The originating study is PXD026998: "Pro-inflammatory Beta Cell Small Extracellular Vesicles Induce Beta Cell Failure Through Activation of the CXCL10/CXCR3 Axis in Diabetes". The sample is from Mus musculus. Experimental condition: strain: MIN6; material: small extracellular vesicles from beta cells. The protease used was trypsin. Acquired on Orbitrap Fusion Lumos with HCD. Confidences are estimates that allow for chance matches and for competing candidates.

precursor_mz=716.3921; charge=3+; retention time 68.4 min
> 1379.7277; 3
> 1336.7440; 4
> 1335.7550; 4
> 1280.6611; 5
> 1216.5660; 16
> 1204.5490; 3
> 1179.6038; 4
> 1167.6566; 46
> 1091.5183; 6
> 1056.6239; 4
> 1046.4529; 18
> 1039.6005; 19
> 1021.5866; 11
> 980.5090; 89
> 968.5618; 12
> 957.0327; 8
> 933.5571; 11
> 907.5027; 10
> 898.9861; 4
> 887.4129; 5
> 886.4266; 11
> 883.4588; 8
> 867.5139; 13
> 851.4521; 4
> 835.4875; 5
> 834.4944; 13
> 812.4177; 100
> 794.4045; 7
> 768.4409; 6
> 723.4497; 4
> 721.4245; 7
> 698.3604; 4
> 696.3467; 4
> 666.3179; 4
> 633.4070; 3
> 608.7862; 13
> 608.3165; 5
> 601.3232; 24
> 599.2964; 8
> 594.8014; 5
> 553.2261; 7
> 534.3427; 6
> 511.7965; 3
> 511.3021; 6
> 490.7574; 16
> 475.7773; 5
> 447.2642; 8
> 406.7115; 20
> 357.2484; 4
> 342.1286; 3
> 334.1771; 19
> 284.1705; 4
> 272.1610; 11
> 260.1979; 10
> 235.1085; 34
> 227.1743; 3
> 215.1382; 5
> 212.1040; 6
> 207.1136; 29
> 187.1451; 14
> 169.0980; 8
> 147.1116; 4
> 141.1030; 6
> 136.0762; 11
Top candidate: AYVILAHVTAQPAPNPEDLK (prob. 99%)
Modifications: none; Monoisotopic mass: 2146.1423 Da; Precursor mass error: +5.7 ppm; Intensity explained: 75%; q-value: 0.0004; From protein: Alpha-2-macroglobulin (A2M, Q7SIH1); Species: Bos taurus; Precursor neutral mass: 2146.154 Da; Cleavage: one end was not made by the enzyme; Residues whose order the peaks leave open: A1-Y2, A6-H7, P14-N15, P16-D18
Peaks accounted for: 147.1116 = y1, 260.1979 = y2, 601.3232 = y5, 812.4177 = y7, 406.7115 = y7++, 883.4588 = y8, 980.5090 = y9, 490.7574 = y9++, 1179.6038 = y11, 1280.6611 = y12, 1379.7277 = y13, 794.4045 = y15++, 907.5027 = y17++, 957.0327 = y18++, 235.1085 = b2, 334.1771 = b3, 447.2642 = b4, 768.4409 = b7, 867.5139 = b8, 968.5618 = b9, 1039.6005 = b10, 1167.6566 = b11, 1335.7550 = b13, 898.9861 = y17-NH3++, 475.7773 = b9-H2O++, 1021.5866 = b10-H2O, 511.3021 = b10-H2O++, 207.1136 = a2, 141.1030 = int(PA-CO), 169.0980 = int(PA), 212.1040 = int(PN), 227.1743 = int(IL), 272.1610 = int(VTA), 342.1286 = int(PED), 553.2261 = int(PNPED), 136.0762 = imm(Y)